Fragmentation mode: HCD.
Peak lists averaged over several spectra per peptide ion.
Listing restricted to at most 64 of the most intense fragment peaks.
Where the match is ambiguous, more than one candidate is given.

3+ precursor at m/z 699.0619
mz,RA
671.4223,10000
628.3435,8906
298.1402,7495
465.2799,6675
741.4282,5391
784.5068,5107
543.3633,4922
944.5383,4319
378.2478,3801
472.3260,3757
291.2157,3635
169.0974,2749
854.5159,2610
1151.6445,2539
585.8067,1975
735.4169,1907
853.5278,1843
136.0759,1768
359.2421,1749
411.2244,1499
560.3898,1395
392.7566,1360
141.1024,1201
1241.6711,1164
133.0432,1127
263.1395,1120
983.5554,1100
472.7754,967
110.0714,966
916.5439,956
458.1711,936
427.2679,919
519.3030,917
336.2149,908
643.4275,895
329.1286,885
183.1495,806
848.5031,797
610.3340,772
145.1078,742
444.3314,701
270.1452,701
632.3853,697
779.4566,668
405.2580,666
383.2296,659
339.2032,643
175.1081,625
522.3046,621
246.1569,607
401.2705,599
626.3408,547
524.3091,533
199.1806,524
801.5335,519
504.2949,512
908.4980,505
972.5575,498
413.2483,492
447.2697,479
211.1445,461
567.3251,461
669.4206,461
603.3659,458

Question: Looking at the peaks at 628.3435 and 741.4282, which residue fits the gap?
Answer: The gap amounts to 113.0847; the matching residue is leucine or isoleucine (L/I) at residue mass 113.0841.

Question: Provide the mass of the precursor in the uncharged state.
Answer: The calculation (m/z − 1.00728) × 3 returns 2094.164 Da.

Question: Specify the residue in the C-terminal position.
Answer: K (lysine).

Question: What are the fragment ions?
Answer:
y(1) +K(itraq4) 291.22
y(2) +S 378.25
y(3) +S 465.28
y(4) +Y 628.34
y(5) +L 741.43
y(6) +I 854.52
y(7) +E 983.56
y(9) +PA 1151.64
b(1) +(itraq4)-T 246.16
b(2) +I 359.24
b(3) +L 472.33
b(4) +A 543.36
b(5) +Q 671.42
b(6) +L 784.51
b(7) +C(cam) 944.54
b(10) +PAE 1241.67
y(3)-H2O 447.27
y(4)-H2O 610.33
y(9)-H2O++ 567.33
a(3) 444.33
a(5) 643.43
a(7) 916.54
internal-PA-CO 141.10
internal-PA 169.10
internal-PAE 298.14
internal-C(cam)PA 329.13
internal-PAEI 411.22
internal-C(cam)PAE 458.17
internal-PAEIL 524.31
imm. C(cam) 133.04
imm. Y 136.08
intact tag 145.11

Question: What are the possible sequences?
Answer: (itraq4)-TILAQLC(cam)PAEILYSSK(itraq4) (0.99)

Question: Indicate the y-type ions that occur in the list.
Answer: y1, y2, y3, y4, y5, y6, y7 and y9.

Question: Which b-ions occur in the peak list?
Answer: b1, b2, b3, b4, b5, b6, b7 and b10.